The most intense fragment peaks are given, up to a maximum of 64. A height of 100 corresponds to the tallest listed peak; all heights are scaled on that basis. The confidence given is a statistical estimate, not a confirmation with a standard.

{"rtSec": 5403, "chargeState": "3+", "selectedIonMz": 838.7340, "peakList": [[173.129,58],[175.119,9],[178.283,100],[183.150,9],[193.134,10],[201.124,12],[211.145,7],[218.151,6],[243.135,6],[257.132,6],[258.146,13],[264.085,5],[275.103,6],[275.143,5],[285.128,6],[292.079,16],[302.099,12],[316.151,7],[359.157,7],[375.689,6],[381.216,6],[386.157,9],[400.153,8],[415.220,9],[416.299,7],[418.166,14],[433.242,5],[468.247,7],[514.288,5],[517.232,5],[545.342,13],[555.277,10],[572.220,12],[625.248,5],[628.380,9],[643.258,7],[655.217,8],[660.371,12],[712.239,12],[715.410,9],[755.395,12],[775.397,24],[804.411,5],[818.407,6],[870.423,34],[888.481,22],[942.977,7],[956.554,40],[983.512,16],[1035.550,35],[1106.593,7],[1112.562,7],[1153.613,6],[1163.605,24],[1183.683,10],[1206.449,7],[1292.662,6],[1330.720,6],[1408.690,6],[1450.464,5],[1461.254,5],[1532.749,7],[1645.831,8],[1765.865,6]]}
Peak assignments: 175.12 -> y1; 275.14 -> a2; 285.13 -> b2-H2O; 400.15 -> b3-H2O; 416.30 -> y3; 418.17 -> b3; 517.23 -> b4; 628.38 -> y5; 715.41 -> y6; 956.55 -> y9; 1183.68 -> y11; 1330.72 -> y12
Match: [Acetyl]-M[Oxidation]LDVNNFEYM[Oxidation]NIGLASPDKIR (confidence 0.90)
Modified residues: acetylation on the N-terminus, oxidation on M1 and oxidation on M10 | Molecular formula: C109H172N28O36S2 | Calculated monoisotopic mass: 2513.1930 Da | Share of listed intensity explained: 16% | Stretches of unproven order: M1-D3, N5-Y9, N11-I12, G13-A15, P17-D18, K19-I20

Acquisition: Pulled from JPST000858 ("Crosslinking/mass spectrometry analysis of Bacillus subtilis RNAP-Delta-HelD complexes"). Crosslinking mass spectrometry was used to probe how binding of the delta subunit and HelD reshapes Bacillus subtilis RNA polymerase. RNAP purified from a helD/rpoE deletion strain was assembled alone, with delta, with HelD, or with both. Each complex was crosslinked with sulfo-SDA and analysed unfractionated and as size-exclusion fractions enriched for crosslinked peptides. The digestion used trypsin. The instrument was Orbitrap Fusion Lumos.